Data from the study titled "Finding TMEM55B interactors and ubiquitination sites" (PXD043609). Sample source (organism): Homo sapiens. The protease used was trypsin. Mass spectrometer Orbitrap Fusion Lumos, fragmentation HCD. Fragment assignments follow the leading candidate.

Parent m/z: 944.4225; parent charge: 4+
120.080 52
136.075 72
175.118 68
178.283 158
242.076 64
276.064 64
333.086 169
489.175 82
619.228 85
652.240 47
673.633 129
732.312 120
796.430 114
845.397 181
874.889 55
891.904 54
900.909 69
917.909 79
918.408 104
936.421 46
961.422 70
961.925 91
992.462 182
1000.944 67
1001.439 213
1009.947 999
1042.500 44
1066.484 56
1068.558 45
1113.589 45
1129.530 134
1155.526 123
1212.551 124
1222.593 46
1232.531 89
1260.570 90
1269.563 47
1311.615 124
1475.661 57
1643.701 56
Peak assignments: 175.118: y(1)+ +R | 796.430: y(6)+ | 1042.500: y(8)+ +MD | 1129.530: y(9)+ +S | 1260.570: y(10)+ +M | 1475.661: y(12)+ +SQ | 917.909: y(16)++ | 961.422: y(17)++ +S | 1009.947: y(18)++ +P | 673.633: y(18)+++ | 1066.484: y(19)++ +I | 1232.531: y(22)++ +GC[Carbamidomethyl]D | 900.909: y(31)++++ | 619.228: b(5)+ | 732.312: b(6)+ +L | 845.397: b(7)+ +L | 992.462: b(8)+ +F | 1155.526: b(9)+ +Y | 1212.551: b(10)+ +G | 1311.615: b(11)+ +V | 1643.701: b(14)+ +GC[Carbamidomethyl]D | 1000.944: y(18)-H2O++ | 1001.439: y(18)-NH3++ | 918.408: b(16)-H2O++ | 961.925: b(17)-H2O++ | 276.064: int C[Carbamidomethyl]D | 333.086: int GC[Carbamidomethyl]D | 120.080: imm F | 136.075: imm Y
Candidate sequences:
  SSC[Carbamidomethyl]HFLLFYGVGC[Carbamidomethyl]DIPSSGNTSQMSMDHEELLR - 0.99
PTMs: carbamidomethylation on C3 and carbamidomethylation on C13
Formula: C160H244N44O54S4
Calculated mass: 3773.6582 Da
Error: +0.7 ppm
Bond coverage: 18 of 32
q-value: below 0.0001
Organism: Homo sapiens
Observed mass: 3773.661 Da